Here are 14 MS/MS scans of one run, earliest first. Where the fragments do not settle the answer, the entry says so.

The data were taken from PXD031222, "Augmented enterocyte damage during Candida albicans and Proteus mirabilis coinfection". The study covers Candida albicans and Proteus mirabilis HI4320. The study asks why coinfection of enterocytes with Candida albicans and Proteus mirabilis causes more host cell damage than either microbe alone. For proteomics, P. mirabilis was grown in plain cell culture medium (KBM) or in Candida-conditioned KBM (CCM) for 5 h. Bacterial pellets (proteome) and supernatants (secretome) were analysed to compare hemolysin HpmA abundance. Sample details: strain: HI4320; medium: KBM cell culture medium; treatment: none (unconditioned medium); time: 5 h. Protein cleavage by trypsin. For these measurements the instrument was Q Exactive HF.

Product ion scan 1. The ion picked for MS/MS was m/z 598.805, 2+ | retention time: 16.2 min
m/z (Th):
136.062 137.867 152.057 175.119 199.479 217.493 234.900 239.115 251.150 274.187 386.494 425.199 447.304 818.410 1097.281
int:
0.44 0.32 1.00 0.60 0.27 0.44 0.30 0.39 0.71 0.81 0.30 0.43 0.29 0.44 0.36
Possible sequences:
1) IHQSPTGSDVR, 0.90
Monoisotopic mass: 1195.5945 Da
Matched intensity: 36%
Organism: Proteus mirabilis
Peak annotations: y1+ (175.119) | b2+ (251.150) | y2+ (274.187) | y8+ (818.410)

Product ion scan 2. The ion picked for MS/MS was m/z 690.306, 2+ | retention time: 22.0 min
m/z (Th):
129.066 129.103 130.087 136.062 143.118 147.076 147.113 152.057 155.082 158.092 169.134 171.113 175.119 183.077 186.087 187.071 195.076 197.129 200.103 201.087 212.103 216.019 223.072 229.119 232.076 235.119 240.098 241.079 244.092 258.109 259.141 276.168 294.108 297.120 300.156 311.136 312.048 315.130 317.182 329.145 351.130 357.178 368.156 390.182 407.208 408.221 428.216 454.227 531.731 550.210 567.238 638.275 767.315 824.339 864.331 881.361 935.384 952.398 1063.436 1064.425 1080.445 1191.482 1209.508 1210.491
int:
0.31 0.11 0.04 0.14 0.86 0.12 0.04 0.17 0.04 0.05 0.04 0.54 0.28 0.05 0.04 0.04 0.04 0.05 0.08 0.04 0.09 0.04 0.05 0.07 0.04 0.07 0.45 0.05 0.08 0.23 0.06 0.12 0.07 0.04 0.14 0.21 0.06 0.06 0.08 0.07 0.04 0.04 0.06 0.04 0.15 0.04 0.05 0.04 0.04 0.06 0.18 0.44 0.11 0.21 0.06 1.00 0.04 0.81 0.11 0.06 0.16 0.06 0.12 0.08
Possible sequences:
1) AVEQAGGEAC[Carbamidomethyl]MTR, 0.99
Monoisotopic mass: 1378.5969 Da
Matched intensity: 80%
Organism: Proteus mirabilis
Peak annotations: internal AG (129.066) | a2+ (143.118) | y1-NH3+ (158.092) | b2+ (171.113) | y1+ (175.119) | internal EA-H2O (183.077) | internal AGG (186.087) | internal GE (187.071) | internal QA (200.103) | internal EA (201.087) | internal VE (229.119) | internal AC[Carbamidomethyl] (232.076) | internal EQ-H2O (240.098) | internal GGE (244.092) | internal EQ (258.109) | y2-NH3+ (259.141) | y2+ (276.168) | b3+ (300.156) | internal EQA-H2O (311.136) | internal AGGE (315.130) | internal EQA (329.145) | internal VEQ (357.178) | y3-NH3+ (390.182) | y3+ (407.208) | b4+ (428.216) | y10-H2O++ (531.731) | y4-NH3+ (550.210) | y4+ (567.238) | y5+ (638.275) | y6+ (767.315) | y7+ (824.339) | y8-NH3+ (864.331) | y8+ (881.361) | y9+ (952.398) | y10-NH3+ (1063.436) | y11-H2O+ (1191.482) | y11+ (1209.508)

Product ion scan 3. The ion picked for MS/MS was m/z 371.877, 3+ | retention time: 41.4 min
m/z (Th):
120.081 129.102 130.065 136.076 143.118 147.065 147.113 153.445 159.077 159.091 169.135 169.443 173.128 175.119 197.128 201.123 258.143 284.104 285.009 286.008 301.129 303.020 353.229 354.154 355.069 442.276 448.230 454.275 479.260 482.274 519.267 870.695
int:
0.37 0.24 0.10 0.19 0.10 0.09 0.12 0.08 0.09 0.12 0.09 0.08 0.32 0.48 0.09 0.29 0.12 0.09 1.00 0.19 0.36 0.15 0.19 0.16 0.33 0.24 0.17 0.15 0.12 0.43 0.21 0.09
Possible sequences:
1) RPVEIASWR, 0.99
Monoisotopic mass: 1112.6091 Da
Matched intensity: 27%
Organism: Proteus mirabilis
Peak annotations: immonium W (159.091) | y1+ (175.119) | b3+ (353.229) | y3+ (448.230) | a4+ (454.275) | y8++ (479.260) | b4+ (482.274) | y4+ (519.267)

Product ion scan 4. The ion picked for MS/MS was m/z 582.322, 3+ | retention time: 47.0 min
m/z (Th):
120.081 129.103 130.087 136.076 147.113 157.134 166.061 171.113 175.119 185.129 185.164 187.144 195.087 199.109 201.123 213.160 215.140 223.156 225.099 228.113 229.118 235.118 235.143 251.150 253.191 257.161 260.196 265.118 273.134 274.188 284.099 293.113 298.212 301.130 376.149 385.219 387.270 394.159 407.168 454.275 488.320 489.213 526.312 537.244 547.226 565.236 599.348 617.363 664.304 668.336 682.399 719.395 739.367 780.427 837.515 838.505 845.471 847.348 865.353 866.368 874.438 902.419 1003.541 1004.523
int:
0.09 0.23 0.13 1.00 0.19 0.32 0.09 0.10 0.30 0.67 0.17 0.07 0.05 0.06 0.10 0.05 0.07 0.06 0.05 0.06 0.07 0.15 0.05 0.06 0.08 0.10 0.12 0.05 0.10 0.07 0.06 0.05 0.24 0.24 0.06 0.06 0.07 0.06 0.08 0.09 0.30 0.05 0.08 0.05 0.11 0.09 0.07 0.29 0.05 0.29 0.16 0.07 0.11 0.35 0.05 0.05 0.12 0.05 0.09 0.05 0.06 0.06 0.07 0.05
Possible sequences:
1) IALVPTM[Oxidation]GNLHQGHLK, 0.90
Monoisotopic mass: 1743.9454 Da
Matched intensity: 25%
Organism: Proteus mirabilis
Peak annotations: y1-H2O+ (129.103) | y1-NH3+ (130.087) | y1+ (147.113) | a2+ (157.134) | b2+ (185.129) | y2+ (260.196) | b3+ (298.212) | y4+ (454.275) | y6+ (719.395) | y9+ (1003.541)
Further peaks fit a co-eluting peptide: YHPHGDSAVYETIVR/3 at m/z 581.95, with y1+ (175.119) | y2+ (274.188) | b2+ (301.130) | y3+ (387.270) | y4+ (488.320) | y5+ (617.363) | y6+ (780.427) | b8+ (865.353)

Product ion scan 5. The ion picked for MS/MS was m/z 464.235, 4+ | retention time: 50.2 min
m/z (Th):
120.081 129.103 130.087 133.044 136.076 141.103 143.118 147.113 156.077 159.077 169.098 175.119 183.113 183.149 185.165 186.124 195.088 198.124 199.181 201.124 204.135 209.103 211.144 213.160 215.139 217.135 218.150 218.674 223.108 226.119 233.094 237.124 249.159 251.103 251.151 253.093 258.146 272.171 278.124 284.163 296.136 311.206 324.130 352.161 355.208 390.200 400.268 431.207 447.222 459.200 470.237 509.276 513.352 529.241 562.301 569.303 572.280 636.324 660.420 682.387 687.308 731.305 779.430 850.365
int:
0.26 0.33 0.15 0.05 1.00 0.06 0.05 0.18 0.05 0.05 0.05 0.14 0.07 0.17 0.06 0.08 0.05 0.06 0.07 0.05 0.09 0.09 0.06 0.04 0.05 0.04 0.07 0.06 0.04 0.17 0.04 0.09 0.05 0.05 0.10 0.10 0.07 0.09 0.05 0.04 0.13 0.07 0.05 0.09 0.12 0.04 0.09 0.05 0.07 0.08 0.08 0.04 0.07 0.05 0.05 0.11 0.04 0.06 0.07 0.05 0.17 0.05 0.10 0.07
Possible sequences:
1) TGHYLDYPQPIVDHAK, 0.99
Monoisotopic mass: 1852.9108 Da
Matched intensity: 63%
Organism: Proteus mirabilis
Peak annotations: y1-H2O+ (129.103) | y1-NH3+ (130.087) | immonium Y (136.076) | y1+ (147.113) | b2+ (159.077) | internal PI-CO (183.149) | internal IV-CO (185.165) | internal GH (195.088) | internal PQ-CO (198.124) | y2-NH3+ (201.124) | internal HA (209.103) | internal PI (211.144) | internal IV (213.160) | y2+ (218.150) | internal PQ (226.119) | internal DH (253.093) | b3-H2O+ (278.124) | b3+ (296.136) | internal DHA (324.130) | internal VDH (352.161) | y3+ (355.208) | b4+ (459.200) | y4+ (470.237) | b9-H2O++ (529.241) | internal PIVDH (562.301) | y5+ (569.303) | b5+ (572.280) | y6+ (682.387) | b6+ (687.308) | y7+ (779.430) | b7+ (850.365)

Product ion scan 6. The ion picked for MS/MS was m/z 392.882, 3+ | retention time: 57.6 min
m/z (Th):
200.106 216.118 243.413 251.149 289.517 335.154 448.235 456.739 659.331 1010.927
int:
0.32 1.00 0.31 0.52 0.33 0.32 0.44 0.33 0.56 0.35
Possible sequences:
1) GPLHLPNLC[Carbamidomethyl]R, 0.90
Monoisotopic mass: 1175.6233 Da
Matched intensity: 30%
Organism: Proteus mirabilis
Peak annotations: y2+ (335.154) | y3+ (448.235) | y5+ (659.331)

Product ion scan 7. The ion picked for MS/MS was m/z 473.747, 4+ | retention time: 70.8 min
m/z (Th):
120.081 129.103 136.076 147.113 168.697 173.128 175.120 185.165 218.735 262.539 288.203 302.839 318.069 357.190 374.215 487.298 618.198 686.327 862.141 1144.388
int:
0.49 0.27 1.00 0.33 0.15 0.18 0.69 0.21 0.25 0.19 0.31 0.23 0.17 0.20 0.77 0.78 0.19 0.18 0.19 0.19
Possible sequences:
1) KGEFSHLADGSYLIAQR, 0.90
Monoisotopic mass: 1890.9588 Da
Matched intensity: 59%
Organism: Proteus mirabilis
Peak annotations: immonium F (120.081) | immonium Y (136.076) | y1+ (175.120) | y3-NH3+ (357.190) | y3+ (374.215) | y4+ (487.298) | b6+ (686.327)

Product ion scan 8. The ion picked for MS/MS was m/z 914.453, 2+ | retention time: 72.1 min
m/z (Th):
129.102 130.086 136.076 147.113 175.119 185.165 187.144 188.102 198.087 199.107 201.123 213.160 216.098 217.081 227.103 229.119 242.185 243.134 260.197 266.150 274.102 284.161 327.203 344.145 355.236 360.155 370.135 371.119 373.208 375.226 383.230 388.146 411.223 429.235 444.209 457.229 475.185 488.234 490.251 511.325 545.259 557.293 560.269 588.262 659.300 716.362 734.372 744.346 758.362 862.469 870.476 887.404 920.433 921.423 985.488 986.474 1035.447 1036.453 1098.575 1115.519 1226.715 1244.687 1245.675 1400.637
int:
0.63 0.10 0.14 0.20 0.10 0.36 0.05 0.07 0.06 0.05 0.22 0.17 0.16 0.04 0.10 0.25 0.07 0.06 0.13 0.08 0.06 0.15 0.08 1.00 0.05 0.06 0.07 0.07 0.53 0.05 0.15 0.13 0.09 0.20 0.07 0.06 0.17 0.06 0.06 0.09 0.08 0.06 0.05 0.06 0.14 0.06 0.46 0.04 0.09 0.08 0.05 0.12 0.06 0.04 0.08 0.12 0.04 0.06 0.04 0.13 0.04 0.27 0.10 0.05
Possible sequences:
1) LVNTGDIEVEVNGDPEK, 0.99
Monoisotopic mass: 1826.8898 Da
Matched intensity: 38%
Organism: Proteus mirabilis
Peak annotations: y1-H2O+ (129.102) | y1-NH3+ (130.086) | y1+ (147.113) | a2+ (185.165) | b2+ (213.160) | internal TGD (274.102) | b3+ (327.203) | y3+ (373.208) | internal NTGD (388.146) | b4-NH3+ (411.223) | y8++ (444.209) | internal DIEV (457.229) | y4+ (488.234) | y5+ (545.259) | y6+ (659.300) | y7+ (758.362) | y8+ (887.404) | y9+ (986.474) | y10+ (1115.519) | y13+ (1400.637)

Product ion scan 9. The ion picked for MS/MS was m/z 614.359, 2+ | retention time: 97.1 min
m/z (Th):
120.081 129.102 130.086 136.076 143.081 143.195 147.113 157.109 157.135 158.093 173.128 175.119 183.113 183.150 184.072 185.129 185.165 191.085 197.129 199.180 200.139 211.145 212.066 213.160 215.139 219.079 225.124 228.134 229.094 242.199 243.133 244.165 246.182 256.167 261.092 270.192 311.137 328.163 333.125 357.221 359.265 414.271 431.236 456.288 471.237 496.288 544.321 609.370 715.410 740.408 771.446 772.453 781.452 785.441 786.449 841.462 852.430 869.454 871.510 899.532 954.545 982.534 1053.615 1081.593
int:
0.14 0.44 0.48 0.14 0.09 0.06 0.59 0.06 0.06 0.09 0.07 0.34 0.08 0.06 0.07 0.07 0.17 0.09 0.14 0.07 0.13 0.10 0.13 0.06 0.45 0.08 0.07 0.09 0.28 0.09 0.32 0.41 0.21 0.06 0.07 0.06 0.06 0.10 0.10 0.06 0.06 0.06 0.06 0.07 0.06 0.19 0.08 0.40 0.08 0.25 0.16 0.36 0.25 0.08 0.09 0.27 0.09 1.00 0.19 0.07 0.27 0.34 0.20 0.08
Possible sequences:
1) RLPELMELVK, 0.99
Monoisotopic mass: 1226.7057 Da
Matched intensity: 47%
Organism: Proteus mirabilis
Peak annotations: y1-H2O+ (129.102) | y1-NH3+ (130.086) | y1+ (147.113) | a2+ (242.199) | y2+ (246.182) | b2+ (270.192) | y3+ (359.265) | y7++ (431.236) | b4+ (496.288) | b5+ (609.370) | y6-NH3+ (715.410) | b6+ (740.408) | a7+ (841.462) | b7-NH3+ (852.430) | b7+ (869.454) | a8+ (954.545) | b8+ (982.534) | y9-H2O+ (1053.615) | b9+ (1081.593)

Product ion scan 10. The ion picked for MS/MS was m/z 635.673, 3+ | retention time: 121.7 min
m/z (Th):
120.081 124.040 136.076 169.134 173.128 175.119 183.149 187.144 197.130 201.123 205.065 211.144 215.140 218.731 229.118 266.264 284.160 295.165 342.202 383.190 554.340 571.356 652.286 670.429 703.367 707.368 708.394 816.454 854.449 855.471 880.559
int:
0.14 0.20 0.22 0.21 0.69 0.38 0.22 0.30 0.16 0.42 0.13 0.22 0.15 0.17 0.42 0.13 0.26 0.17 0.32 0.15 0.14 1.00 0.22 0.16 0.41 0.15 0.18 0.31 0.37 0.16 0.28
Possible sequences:
1) HVYHDIEMPLVPVLSR, 0.90
Monoisotopic mass: 1903.9978 Da
Matched intensity: 30%
Organism: Proteus mirabilis
Peak annotations: immonium Y (136.076) | y1+ (175.119) | b6++ (383.190) | y5-NH3+ (554.340) | y5+ (571.356) | b5+ (652.286) | y6+ (670.429) | y8+ (880.559)

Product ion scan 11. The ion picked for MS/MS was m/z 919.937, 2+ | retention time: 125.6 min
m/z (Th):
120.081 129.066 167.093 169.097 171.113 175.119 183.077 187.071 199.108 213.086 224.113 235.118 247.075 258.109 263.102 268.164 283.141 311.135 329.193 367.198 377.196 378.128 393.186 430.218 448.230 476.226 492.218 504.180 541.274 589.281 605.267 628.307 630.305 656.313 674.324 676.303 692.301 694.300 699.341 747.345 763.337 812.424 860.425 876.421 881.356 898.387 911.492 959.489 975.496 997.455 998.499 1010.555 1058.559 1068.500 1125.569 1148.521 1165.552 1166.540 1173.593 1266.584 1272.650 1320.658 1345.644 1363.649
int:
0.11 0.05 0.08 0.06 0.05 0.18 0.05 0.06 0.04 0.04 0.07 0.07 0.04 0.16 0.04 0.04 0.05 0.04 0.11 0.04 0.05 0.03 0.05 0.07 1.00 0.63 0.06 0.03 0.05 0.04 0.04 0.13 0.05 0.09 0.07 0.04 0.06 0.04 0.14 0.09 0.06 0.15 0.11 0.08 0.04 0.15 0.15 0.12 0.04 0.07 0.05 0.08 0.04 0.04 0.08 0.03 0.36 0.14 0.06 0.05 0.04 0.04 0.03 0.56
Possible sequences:
1) [Gln->pyro-Glu]-QLGGHPTPAVGFAMGMER, 0.99
Monoisotopic mass: 1837.8604 Da
Matched intensity: 55%
Organism: Proteus mirabilis
Peak annotations: immonium F (120.081) | y1+ (175.119) | internal PAV (268.164) | internal PTPA (367.198) | internal GHPT (393.186) | a5+ (448.230) | b5+ (476.226) | y4+ (492.218) | b7-H2O+ (656.313) | b7+ (674.324) | y6+ (694.300) | y8-NH3+ (881.356) | y8+ (898.387) | y9+ (997.455) | b11+ (998.499) | y10+ (1068.500) | y11-NH3+ (1148.521) | y11+ (1165.552) | y12+ (1266.584) | y13-H2O+ (1345.644) | y13+ (1363.649)
Further peaks fit a co-eluting peptide: AGEM[Oxidation]DFDVVIASPDAMR/2 at m/z 920.42, with b2+ (129.066) | b3+ (258.109) | y3+ (377.196) | y6+ (676.303) | y7+ (747.345) | y8+ (860.425) | y9+ (959.489) | y10+ (1058.559) | y11+ (1173.593) | y12+ (1320.658)

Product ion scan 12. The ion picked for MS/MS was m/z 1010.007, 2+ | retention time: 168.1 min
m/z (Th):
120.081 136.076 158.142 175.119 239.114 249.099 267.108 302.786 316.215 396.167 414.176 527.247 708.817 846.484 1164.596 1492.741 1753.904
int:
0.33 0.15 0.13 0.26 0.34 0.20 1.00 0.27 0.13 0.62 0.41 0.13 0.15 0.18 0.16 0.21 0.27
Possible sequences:
1) HEFISLEGMEAAVSVIMR, 0.90
Monoisotopic mass: 2017.9965 Da
Matched intensity: 72%
Organism: Proteus mirabilis
Peak annotations: immonium F (120.081) | y1+ (175.119) | a2+ (239.114) | b2-H2O+ (249.099) | b2+ (267.108) | b3-H2O+ (396.167) | b3+ (414.176) | y8+ (846.484) | y14+ (1492.741)

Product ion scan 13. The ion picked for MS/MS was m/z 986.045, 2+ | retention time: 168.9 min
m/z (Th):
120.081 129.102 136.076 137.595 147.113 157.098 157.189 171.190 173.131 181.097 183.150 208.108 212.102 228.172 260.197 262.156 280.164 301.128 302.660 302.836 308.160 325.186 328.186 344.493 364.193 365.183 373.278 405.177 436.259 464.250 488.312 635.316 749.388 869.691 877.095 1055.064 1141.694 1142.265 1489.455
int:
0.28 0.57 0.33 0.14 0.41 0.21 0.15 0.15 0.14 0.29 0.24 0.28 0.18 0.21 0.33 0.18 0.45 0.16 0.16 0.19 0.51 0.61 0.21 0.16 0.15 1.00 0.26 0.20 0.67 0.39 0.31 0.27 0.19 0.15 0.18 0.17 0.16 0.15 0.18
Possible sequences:
1) QPVGVGDLTSGLM[Oxidation]LVDLLK, 0.90
Monoisotopic mass: 1970.0758 Da
Matched intensity: 54%
Organism: Proteus mirabilis
Peak annotations: y1-H2O+ (129.102) | y1+ (147.113) | internal VG (157.098) | b2-H2O+ (208.108) | y2+ (260.197) | b3-NH3+ (308.160) | b3+ (325.186) | internal LVD (328.186) | b4-H2O+ (364.193) | b4-NH3+ (365.183) | y3+ (373.278) | internal SGLM[Oxidation] (405.177) | b5-NH3+ (464.250) | y4+ (488.312) | b7-H2O+ (635.316) | b8-NH3+ (749.388)

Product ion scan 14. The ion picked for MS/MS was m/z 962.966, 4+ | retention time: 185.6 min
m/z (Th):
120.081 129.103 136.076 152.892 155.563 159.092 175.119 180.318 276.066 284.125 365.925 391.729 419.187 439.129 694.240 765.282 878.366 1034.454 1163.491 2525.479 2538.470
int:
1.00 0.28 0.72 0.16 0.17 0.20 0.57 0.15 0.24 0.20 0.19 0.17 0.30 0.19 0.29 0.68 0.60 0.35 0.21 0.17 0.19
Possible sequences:
1) LIDSHLLHSVLDLTTTEVC[Carbamidomethyl]DYLFEGVLAC[Carbamidomethyl]DEDR, 0.60
Peak annotations: immonium F (120.081) | immonium Y (136.076) | y1+ (175.119) | internal C[Carbamidomethyl]D (276.066) | y3+ (419.187) | internal C[Carbamidomethyl]DY (439.129) | y5+ (694.240) | y6+ (765.282) | y7+ (878.366) | y9+ (1034.454) | y10+ (1163.491)